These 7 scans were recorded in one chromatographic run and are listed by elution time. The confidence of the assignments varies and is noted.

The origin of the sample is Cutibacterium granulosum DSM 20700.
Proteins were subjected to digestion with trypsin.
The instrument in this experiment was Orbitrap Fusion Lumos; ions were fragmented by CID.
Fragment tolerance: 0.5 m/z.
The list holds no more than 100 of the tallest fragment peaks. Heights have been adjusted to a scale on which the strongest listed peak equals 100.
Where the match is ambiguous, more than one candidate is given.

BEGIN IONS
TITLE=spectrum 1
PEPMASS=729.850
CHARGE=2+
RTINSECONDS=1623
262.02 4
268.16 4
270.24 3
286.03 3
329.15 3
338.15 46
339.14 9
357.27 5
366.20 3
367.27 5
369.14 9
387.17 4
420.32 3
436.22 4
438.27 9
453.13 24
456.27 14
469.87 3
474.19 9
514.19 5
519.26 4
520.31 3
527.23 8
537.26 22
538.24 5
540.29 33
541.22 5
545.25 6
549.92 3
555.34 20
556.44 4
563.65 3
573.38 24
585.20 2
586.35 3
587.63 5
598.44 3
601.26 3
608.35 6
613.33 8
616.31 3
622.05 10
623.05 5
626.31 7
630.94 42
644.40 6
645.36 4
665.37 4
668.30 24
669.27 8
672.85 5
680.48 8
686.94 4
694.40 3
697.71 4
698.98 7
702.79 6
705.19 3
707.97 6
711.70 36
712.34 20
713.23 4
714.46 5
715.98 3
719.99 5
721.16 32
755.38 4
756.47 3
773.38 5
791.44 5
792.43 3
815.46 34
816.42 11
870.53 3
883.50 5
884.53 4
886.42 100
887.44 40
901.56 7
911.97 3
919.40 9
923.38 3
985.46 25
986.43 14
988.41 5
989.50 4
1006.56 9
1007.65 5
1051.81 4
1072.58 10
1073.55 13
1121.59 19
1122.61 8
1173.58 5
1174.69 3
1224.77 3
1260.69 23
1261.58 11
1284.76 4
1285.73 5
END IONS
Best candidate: TDVKQAAGN[Deamidated]DPADR (about even, 45%); TDVKQ[Deamidated]AAGNDPADR (less likely, 35%); other (less likely, 20%)
Positional isomers that this scan does not fully resolve.
Peak identities, assuming the first:
555.34 b5-NH3 or y5-H2O
573.38 y5
622.05 y12^2
626.31 b6-NH3
714.46 b7
721.16 parent-H2O^2
886.42 b9
887.44 y9
1284.76 b13

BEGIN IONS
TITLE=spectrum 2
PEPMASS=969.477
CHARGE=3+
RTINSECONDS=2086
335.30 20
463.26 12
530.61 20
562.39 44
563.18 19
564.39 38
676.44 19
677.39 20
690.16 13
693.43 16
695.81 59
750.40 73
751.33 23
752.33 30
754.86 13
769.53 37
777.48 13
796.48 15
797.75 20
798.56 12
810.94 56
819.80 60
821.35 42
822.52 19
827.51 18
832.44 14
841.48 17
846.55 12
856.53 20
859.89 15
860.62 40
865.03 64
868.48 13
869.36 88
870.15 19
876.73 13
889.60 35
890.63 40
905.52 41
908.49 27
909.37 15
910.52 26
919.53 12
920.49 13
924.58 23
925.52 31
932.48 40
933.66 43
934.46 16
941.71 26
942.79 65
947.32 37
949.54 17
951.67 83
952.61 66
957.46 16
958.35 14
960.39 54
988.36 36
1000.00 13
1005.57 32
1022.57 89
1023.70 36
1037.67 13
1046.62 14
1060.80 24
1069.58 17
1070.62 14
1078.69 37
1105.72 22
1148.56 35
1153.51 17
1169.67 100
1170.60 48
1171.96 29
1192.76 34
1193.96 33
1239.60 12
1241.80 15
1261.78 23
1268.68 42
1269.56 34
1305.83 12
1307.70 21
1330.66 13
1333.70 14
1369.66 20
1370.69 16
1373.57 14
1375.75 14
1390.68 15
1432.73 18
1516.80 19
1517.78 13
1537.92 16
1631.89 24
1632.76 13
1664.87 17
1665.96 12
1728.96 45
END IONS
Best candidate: ATIGGRPVHVASQ[Deamidated]DFTVM[Oxidation]GGSAGETQSTK (highly likely, 85%); other (less likely, 15%)
Molecular formula: C121H196N36O45S | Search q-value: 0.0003 | Protein: Methylmalonyl-CoA carboxyltransferase (H641_04588, U1EZ43)
Peak identities:
335.30 y3
463.26 y4
530.61 b11^2
564.39 y5
676.44 y6-NH3 or y14-H2O^2
693.43 y6
695.81 b14^2
750.40 y7
751.33 y7 iso1
769.53 b15^2
821.35 y8
822.52 y8 iso1
869.36 b17^2
889.60 b9
908.49 y9
909.37 y9 iso1
924.58 y18^2
960.39 y19^2
1000.00 b20^2
1022.57 y11
1023.70 y11 iso1
1169.67 y12
1170.60 y12 iso1
1268.68 y13
1269.56 y13 iso1
1369.66 y14
1370.69 y14 iso1
1390.68 b14
1516.80 y15
1517.78 y15 iso1
1537.92 b15
1631.89 y16
1632.76 y16 iso1

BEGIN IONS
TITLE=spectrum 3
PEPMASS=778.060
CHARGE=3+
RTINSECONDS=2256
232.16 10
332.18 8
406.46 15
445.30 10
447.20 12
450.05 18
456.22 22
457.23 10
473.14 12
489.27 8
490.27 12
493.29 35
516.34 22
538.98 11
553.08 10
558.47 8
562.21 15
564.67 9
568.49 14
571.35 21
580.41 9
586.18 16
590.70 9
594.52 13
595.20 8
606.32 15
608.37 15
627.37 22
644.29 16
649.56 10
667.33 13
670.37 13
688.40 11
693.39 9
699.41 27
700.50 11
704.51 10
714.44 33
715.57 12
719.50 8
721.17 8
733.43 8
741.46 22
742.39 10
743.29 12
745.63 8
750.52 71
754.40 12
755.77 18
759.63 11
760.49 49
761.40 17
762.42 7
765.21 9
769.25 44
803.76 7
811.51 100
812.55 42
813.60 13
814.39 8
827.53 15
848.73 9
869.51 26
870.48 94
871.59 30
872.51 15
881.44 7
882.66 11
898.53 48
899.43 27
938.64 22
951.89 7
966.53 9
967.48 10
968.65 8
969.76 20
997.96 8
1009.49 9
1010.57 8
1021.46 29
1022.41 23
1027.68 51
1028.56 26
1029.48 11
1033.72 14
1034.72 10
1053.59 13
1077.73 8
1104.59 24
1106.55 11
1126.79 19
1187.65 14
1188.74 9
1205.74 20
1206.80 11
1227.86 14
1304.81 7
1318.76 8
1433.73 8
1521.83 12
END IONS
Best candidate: RLADDVAEYATVESPPKQEGR selected as M+1 (almost certain, 99%)
Molecular formula: C99H159N29O36 | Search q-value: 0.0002 | Protein: Translation initiation factor IF-3 (infC, A0A9X5LSJ3)
Peak identities:
232.16 y2
406.46 y7^2
456.22 b4
489.27 y4
553.08 b10^2
571.35 b5
594.52 b11-H2O^2
670.37 b6
688.40 y19^3
714.44 y6
715.57 y6 iso1
741.46 b7
742.39 b7 iso1
811.51 y7
812.55 y7 iso1
870.48 b8
871.59 b8 iso1
898.53 y8
899.43 y8 iso1
938.64 y17^2
1027.68 y9
1028.56 y9 iso1
1104.59 b10
1126.79 y10
1187.65 b11-H2O
1188.74 b11-H2O iso1
1205.74 b11
1206.80 b11 iso1
1304.81 b12
1433.73 b13

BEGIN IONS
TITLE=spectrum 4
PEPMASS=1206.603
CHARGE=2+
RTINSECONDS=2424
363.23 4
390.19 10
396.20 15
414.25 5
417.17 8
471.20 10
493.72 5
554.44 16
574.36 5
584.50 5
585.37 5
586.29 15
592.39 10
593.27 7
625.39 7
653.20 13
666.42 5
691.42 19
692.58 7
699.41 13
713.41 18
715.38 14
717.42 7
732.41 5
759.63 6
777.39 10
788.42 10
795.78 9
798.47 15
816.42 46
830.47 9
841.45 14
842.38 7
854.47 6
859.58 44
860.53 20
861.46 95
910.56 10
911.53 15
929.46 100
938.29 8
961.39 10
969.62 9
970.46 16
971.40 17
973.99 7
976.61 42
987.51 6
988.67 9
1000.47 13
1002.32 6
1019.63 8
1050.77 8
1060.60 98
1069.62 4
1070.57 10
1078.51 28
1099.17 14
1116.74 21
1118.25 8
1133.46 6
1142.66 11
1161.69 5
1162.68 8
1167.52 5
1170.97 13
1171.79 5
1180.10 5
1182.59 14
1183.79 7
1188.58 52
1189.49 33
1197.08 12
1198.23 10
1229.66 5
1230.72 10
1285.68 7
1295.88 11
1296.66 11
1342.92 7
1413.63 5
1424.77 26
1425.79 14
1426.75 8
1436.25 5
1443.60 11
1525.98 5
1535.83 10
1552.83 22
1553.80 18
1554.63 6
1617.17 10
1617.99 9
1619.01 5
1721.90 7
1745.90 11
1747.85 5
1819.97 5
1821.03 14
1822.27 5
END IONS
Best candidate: LGGFYKENC[Carbamidomethyl]LLEQPAVSDDKK selected as M+1 (highly likely, 90%); LGGFYKEN[Deamidated]C[Carbamidomethyl]LLEQPAVSDDKK (less likely, 5%)
The 1 Da shift has two readings: isotope or deamidation.
Molecular formula: C106H167N27O35S | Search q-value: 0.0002 | Protein: Elongation factor Ts (tsf, U1F3E8)
Peak identities, assuming the first:
390.19 y3
574.36 y5-H2O
592.39 y5
666.42 b6
691.42 y6
692.58 y6 iso1
777.39 b7-H2O
816.42 b14-H2O^2
841.45 y8-H2O
842.38 y8-H2O iso1
859.58 y8
860.53 y8 iso1
910.56 b16^2
969.62 y9-H2O
970.46 y9-NH3
987.51 y9
1069.62 b9
1116.74 y10
1182.59 b10
1197.08 parent-H2O^2
1229.66 y11
1342.92 y12
1424.77 b12
1425.79 b12 iso1
1535.83 b13-NH3
1552.83 b13
1553.80 b13 iso1
1745.90 y15
1819.97 b16

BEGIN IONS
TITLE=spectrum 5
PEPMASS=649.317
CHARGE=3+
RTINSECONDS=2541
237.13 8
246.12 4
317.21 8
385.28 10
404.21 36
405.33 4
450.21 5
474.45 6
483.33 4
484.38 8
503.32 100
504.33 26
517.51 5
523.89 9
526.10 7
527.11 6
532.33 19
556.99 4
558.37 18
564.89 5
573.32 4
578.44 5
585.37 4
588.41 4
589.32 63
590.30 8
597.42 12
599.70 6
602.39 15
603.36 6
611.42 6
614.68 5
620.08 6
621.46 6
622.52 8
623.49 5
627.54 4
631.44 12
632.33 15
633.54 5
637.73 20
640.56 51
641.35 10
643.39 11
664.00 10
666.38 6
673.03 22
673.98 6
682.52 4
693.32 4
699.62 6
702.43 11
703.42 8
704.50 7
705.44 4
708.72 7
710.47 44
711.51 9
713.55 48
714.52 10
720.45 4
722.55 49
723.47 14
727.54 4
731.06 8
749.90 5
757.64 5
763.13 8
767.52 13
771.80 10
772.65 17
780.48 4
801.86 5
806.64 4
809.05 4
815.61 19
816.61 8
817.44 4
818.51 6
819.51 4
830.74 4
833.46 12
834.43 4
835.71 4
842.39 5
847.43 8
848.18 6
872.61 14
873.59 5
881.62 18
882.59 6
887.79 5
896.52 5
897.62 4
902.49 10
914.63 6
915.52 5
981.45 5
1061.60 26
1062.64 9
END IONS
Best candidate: ALETAADHGDFN[Deamidated]TVVSAAR (highly likely, 95%)
Molecular formula: C82H128N24O31 | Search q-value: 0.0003
Peak identities:
246.12 y2
317.21 y3
404.21 y4
503.32 y5
504.33 y5 iso1
602.39 y6
603.36 y6 iso1
622.52 b12^2
637.73 y12^2
643.39 parent-H2O^3
664.00 b13-H2O^2
673.03 b13^2
713.55 b14-H2O^2
722.55 b14^2
731.06 y14^2
771.80 b15^2
815.61 b16^2
818.51 y8
819.51 y8 iso1
872.61 y17-H2O^2
881.62 y17^2
981.45 b10

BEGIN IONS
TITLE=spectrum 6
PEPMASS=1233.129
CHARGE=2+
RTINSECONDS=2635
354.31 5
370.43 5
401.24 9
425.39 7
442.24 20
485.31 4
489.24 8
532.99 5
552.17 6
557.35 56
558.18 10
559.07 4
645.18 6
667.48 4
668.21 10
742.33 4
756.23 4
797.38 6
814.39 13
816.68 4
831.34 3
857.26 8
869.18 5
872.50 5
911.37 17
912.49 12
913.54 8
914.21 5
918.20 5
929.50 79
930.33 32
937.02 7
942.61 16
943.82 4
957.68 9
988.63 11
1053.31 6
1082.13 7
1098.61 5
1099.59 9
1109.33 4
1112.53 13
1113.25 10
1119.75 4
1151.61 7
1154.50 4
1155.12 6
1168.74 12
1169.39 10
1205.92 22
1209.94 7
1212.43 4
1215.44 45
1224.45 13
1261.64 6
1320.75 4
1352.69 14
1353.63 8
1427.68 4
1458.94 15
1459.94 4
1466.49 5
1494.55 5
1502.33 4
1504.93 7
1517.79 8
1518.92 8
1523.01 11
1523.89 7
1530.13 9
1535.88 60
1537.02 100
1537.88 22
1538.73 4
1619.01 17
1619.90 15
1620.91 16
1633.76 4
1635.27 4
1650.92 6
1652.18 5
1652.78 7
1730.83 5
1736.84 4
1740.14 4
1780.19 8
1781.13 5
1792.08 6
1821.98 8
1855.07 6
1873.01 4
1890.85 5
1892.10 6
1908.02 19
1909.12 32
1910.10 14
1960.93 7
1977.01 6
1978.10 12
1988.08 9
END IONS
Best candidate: RLGDDEKDYFLGLPATGKPDTR selected as M+1 (highly likely, 90%)
Molecular formula: C108H170N30O36 | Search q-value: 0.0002 | Protein: NADH-quinone oxidoreductase subunit I (nuoI, U1EXG8)
Peak identities:
425.39 b4-NH3
442.24 b4
557.35 b5
558.18 b5 iso1
797.38 b7-NH3
814.39 b7
911.37 b8-H2O
929.50 b8
930.33 b8 iso1
942.61 y9
1112.53 y11
1224.45 parent-NH3^2
1352.69 b11
1353.63 b11 iso1
1504.93 b13-H2O
1517.79 y14-H2O
1535.88 y14
1619.90 b14
1620.91 b14 iso1
1650.92 y15
1792.08 b16
1908.02 y17
1977.01 b18

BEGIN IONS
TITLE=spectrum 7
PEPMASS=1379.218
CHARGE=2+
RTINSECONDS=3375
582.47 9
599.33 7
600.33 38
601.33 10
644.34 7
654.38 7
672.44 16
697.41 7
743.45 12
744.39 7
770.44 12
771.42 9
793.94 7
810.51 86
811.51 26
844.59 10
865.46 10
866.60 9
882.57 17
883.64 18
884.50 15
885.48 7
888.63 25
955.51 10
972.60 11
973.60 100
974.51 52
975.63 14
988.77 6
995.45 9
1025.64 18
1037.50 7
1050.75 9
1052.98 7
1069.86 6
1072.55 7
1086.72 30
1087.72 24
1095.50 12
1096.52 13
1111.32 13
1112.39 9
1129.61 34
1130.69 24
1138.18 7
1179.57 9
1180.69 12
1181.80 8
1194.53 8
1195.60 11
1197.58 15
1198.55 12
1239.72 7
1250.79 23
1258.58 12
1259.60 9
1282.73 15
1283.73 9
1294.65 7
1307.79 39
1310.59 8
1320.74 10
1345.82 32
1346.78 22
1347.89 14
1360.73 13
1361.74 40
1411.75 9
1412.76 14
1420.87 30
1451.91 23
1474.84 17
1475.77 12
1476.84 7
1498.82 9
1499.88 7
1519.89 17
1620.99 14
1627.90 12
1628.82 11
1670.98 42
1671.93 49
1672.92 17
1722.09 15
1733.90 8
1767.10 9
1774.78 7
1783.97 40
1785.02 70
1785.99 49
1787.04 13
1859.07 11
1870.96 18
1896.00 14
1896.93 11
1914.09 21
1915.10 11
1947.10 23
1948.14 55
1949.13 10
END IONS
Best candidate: KPFSVIATQN[Deamidated]PVESEGVYPLPEAQR (more likely than not, 75%); KPFSVIATQNPVESEGVYPLPEAQR selected as M+1 (less likely, 15%)
The 1 Da shift has two readings: isotope or deamidation.
Peak identities, assuming the first:
600.33 y5
601.33 y5 iso1
654.38 b6-H2O
672.44 b6
743.45 b7
744.39 b7 iso1
810.51 y7
811.51 y7 iso1
844.59 b8
972.60 b9
973.60 y8
974.51 y8 iso1
1069.86 b10-H2O
1072.55 y9
1087.72 b10
1129.61 y10
1130.69 y10 iso1
1345.82 y12
1346.78 y12 iso1
1412.76 b13
1474.84 y13
1475.77 y13 iso1
1499.88 b14
1670.98 y15
1671.93 y15 iso1
1767.10 b17-H2O
1785.02 b17
1785.99 y16
1787.04 y16 iso1
1896.00 y17-H2O
1896.93 y17-H2O iso1
1914.09 y17
1915.10 y17 iso1
1948.14 b18
1949.13 b18 iso1